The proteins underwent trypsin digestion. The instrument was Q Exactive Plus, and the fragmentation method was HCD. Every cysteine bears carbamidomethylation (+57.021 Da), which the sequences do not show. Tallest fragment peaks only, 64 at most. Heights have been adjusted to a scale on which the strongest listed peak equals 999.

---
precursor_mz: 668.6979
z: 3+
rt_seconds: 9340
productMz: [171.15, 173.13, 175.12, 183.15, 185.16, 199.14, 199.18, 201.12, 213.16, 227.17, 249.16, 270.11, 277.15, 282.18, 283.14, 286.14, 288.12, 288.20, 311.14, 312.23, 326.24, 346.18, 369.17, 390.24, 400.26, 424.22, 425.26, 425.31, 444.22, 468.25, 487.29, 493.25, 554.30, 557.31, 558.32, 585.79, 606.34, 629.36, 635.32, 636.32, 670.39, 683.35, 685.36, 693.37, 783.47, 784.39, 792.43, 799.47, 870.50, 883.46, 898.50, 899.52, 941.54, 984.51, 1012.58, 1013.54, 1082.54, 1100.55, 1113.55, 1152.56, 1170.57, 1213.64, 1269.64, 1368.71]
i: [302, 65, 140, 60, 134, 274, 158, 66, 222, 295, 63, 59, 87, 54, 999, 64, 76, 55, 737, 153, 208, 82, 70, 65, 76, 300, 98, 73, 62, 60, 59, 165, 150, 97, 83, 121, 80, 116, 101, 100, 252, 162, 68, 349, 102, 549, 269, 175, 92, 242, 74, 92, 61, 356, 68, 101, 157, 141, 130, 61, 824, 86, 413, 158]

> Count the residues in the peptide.
17 residues.

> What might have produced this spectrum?
1) FYLLVVVGETVTEEHLR (confident)

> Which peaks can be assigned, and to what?
171.15 (int(VV-28)), 173.13 (int(TV-28)), 175.12 (y1), 185.16 (int(LV-28)), 199.14 (int(VV)), 199.18 (int(LL-28)), 201.12 (int(TV)), 213.16 (int(LV)), 227.17 (int(LL)), 249.16 (int(YL-28)), 270.11 (int(GET-18)), 277.15 (int(YL)), 283.14 (a2), 286.14 (int(VGE)), 288.12 (int(GET)), 288.20 (y2), 311.14 (b2), 312.23 (int(LVV)), 326.24 (int(LLV)), 390.24 (int(YLL)), 424.22 (b3), 425.26 (y3), 425.31 (int(LLVV)), 554.30 (y4), 585.79 (y10^2), 635.32 (y11^2), 683.35 (y5), 784.39 (y6), 883.46 (y7), 984.51 (y8), 1113.55 (y9), 1152.56 (y10-18), 1170.57 (y10), 1269.64 (y11), 1368.71 (y12)

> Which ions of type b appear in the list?
b2 and b3.

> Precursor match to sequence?
Theory gives m/z 668.6982; the error is then -0.5 ppm.

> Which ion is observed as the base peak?
The ion a2 accounts for m/z 283.14: the first 2 residues (FY), charge 1+, minus CO.